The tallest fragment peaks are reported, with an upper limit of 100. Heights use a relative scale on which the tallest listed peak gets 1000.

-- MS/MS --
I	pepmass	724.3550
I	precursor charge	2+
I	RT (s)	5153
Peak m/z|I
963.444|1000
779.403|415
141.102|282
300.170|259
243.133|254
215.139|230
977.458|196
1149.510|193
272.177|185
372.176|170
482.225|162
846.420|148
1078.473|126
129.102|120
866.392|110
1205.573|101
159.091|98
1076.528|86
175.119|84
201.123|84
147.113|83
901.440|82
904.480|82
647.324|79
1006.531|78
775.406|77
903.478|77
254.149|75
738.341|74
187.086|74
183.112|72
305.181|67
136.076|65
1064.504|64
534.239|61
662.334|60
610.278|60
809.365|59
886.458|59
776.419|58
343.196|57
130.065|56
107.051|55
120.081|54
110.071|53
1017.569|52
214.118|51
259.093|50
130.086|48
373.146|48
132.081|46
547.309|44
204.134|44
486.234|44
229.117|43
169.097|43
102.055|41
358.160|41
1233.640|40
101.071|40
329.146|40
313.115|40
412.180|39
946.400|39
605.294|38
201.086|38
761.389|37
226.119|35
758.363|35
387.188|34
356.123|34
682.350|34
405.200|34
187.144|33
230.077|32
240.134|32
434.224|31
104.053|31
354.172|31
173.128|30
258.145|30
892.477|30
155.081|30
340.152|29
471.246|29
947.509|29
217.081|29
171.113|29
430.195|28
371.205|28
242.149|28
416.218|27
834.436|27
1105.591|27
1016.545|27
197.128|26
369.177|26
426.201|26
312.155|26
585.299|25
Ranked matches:
  LEEVMAQLEEEK, near certain
Modified residues: none; Elemental formula: C61H102N14O24S; Theoretical neutral mass: 1446.6912 Da; Precursor error: +2.9 ppm; Matched intensity: 24%; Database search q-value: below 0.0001; From protein: Cortactin-binding protein 2 (Cttnbp2, B9EJA2); Location: 191-202; Taxon: Mus musculus; Measured neutral mass: 1446.695 Da; Order taken from the database: L1-E2, A6-Q7
Ion assignments: {"101.07": "Imm-Q", "102.06": "Imm-E", "104.05": "Imm-M", "129.10": "y1-H2O", "130.09": "y1-NH3", "147.11": "y1", "215.14": "a2", "243.13": "b2", "258.15": "y2-H2O", "340.15": "int(EEV-H2O)", "358.16": "int(EEV)", "372.18": "b3", "387.19": "y3-H2O", "405.20": "y3", "471.25": "b4", "534.24": "y4", "647.32": "y5", "758.36": "y6-NH3", "846.42": "y7", "977.46": "y8", "1076.53": "y9", "1205.57": "y10"}
Probable second peptide in the scan: VNDTIQIDLETGK (2+), giving y2 204.13, b2 214.12, y3 305.18, b3 329.15, b4 430.20, y4 434.22, y5 547.31, y6 662.33, y8 903.48

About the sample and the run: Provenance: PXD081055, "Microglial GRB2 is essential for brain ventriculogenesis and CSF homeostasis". The sample is from Mus musculus. Experimental condition: material: whole brain; genotype: wild type (Grb2 fl/fl control). Protein cleavage by trypsin. Which instrument and fragmentation? Q Exactive Plus and HCD.